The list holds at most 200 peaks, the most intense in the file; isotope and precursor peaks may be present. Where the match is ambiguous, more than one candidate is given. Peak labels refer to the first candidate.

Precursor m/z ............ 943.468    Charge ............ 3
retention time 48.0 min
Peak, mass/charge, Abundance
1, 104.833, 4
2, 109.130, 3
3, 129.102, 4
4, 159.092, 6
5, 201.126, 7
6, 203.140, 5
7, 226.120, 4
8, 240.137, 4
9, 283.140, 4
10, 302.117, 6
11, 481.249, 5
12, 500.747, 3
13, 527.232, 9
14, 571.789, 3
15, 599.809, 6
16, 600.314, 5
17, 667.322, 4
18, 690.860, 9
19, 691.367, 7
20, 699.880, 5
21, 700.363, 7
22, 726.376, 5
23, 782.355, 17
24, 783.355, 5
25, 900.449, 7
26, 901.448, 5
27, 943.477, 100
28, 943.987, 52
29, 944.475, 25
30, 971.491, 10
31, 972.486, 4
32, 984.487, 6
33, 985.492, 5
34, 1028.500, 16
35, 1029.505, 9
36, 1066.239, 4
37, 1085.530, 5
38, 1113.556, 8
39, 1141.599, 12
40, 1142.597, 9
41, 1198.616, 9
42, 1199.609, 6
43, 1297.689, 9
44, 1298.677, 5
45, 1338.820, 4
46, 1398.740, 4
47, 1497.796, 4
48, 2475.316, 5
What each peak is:
203.140,y(2) +IA
984.487,y(9)
1085.530,y(10) +T
900.449,b(8)
971.491,b(9) +A
1028.500,b(10) +G
1141.599,b(11) +L
1198.616,b(12) +G
599.809,b(12)++
1297.689,b(13) +V
1398.740,b(14) +T
699.880,b(14)++
1497.796,b(15) +V
690.860,b(14)-H2O++
943.477,precursor+++
201.126,VT internal
226.120,PQ internal
283.140,GPQ internal
302.117,WD internal
527.232,PQWD internal
667.322,PTGPQW internal
159.092,immonium W
600.314,b(12)++ isotope
691.367,b(14)-H2O++ isotope
901.448,b(8) isotope
972.486,b(9) isotope
985.492,y(9) isotope
1029.505,b(10) isotope
1142.597,b(11) isotope
1199.609,b(12) isotope
What it could be:
  SDAIRDELAGLGVTVMDTPTGPQWDIA: 0.90
Formula: C122H194N32O43S
Matched intensity: 64%
Cleavages seen: 11 of 26
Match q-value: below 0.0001
From protein: Cysteine--tRNA ligase (cysS, A0A4P6HKR2)
Protein positions: 459-485

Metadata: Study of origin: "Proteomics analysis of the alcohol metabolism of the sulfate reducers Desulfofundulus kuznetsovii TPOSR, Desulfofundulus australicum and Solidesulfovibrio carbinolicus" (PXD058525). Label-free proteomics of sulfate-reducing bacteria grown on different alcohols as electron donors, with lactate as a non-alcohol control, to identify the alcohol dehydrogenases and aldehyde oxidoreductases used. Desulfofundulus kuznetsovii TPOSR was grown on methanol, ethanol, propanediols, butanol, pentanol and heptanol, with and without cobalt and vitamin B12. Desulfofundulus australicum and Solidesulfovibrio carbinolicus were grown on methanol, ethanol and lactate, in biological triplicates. Conditions of this sample: material: cells; genotype: wild type; treatment: electron donor: ethanol; dose: 20 mM; medium: sulfate basal medium with cobalt and vitamin B12; time: mid-exponential phase. The proteins were cleaved with trypsin. Mass spectrometer Orbitrap Exploris 480, fragmentation HCD.